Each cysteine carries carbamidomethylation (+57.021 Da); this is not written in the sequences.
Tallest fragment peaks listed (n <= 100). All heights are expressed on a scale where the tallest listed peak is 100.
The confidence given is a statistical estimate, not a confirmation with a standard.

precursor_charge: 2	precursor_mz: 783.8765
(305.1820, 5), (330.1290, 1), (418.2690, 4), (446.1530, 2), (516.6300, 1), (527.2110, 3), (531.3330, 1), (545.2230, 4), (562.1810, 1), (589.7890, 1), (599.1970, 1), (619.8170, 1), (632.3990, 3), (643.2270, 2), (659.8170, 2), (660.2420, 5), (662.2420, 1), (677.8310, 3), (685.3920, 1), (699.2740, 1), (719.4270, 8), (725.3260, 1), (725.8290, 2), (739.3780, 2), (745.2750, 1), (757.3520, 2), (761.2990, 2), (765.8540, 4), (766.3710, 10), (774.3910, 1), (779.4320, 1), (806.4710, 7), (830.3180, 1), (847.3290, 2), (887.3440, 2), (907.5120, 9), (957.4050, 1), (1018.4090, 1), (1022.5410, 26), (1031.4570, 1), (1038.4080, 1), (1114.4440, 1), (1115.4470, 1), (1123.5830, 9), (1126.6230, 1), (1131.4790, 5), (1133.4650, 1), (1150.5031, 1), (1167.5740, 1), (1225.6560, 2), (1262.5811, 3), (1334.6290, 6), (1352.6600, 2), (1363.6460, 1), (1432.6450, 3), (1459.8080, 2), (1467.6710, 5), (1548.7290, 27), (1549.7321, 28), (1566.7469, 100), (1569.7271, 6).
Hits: {"VDDNTDTSSTIITGK": "near certain"}
Chemical formula: C63H107N17O29
Monoisotopic mass: 1565.7421 Da
Precursor mass error: -2.3 ppm
Intensity explained: 64%
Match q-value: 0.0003
Precursor neutral mass: 1565.738 Da
Peak identities:
  305.1820 y3
  330.1290 b3
  418.2690 y4
  446.1530 DDNT internal
  527.2110 b5-H2O
  545.2230 b5
  632.3990 y6
  643.2270 b6-NH3
  660.2420 b6
  719.4270 y7
  725.3260 y14-H2O^2
  725.8290 y14-NH3^2
  761.2990 b7
  806.4710 y8
  830.3180 b8-H2O
  907.5120 y9
  1018.4090 b10-H2O
  1022.5410 y10
  1123.5830 y11
  1131.4790 b11-H2O
  1262.5811 b12
  1334.6290 y13-H2O
  1352.6600 y13
  1363.6460 b13
  1467.6710 y14
  1566.7469 prec

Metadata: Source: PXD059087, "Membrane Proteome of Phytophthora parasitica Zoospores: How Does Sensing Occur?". The biological material was derived from Phytophthora nicotianae. Recorded for this sample: material: zoospore cell body membrane fraction; time: zoospore stage; medium: V8 liquid medium, then 2% water agar for 7 days, zoospores released in water; extract: membrane-enriched (Mem-PER), SDS-PAGE gel band in-gel tryptic digest. The proteins underwent trypsin digestion. Tandem mass spectra were obtained on timsTOF Pro.